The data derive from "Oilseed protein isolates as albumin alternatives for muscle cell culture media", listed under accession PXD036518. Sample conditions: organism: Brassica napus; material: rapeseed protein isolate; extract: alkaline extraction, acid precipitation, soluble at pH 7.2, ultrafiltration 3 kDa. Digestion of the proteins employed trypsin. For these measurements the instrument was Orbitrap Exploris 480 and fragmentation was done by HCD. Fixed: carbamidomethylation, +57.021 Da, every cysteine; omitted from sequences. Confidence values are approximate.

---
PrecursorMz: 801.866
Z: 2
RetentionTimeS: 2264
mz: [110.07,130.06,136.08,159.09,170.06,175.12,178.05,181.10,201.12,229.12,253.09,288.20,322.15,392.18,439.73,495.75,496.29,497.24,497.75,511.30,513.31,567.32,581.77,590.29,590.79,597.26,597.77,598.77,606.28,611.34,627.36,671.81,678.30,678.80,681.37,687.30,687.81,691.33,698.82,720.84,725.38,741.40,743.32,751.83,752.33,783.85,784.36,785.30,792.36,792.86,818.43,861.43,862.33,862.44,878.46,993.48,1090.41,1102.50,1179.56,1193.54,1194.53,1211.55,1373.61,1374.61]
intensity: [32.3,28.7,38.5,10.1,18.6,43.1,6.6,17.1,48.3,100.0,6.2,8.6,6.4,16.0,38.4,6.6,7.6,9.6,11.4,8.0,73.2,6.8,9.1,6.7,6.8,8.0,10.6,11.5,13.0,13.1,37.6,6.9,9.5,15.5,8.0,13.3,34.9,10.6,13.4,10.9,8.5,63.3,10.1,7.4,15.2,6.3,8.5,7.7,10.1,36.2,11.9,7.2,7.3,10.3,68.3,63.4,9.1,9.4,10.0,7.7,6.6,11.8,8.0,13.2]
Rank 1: VEYW[+31.9898]DHNNPQIR
Certainty: 90%
Modifications: dioxidation on W4
Molecular formula: C70H99N21O23
Bond coverage: 10 of 11
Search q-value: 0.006
Order taken from the database: P9-Q10
Interpreted peaks:
* 110.07 = immonium H
* 136.08 = immonium Y
* 159.09 = immonium W
* 175.12 = y1
* 201.12 = a2
* 229.12 = b2
* 253.09 = int. DH
* 288.20 = y2
* 392.18 = b3
* 439.73 = y7^2
* 496.29 = y4-NH3
* 497.24 = y8^2
* 497.75 = y8^2 13C
* 513.31 = y4
* 597.77 = y9-NH3^2
* 606.28 = y9^2
* 627.36 = y5
* 678.80 = y10-H2O^2
* 687.81 = y10^2
* 741.40 = y6
* 743.32 = y11-H2O^2
* 752.33 = y11^2
* 792.86 = precursor-H2O^2
* 861.43 = y7-NH3
* 878.46 = y7
* 993.48 = y8
* 1090.41 = b8
* 1193.54 = y9-H2O
* 1194.53 = y9-NH3
* 1211.55 = y9
* 1374.61 = y10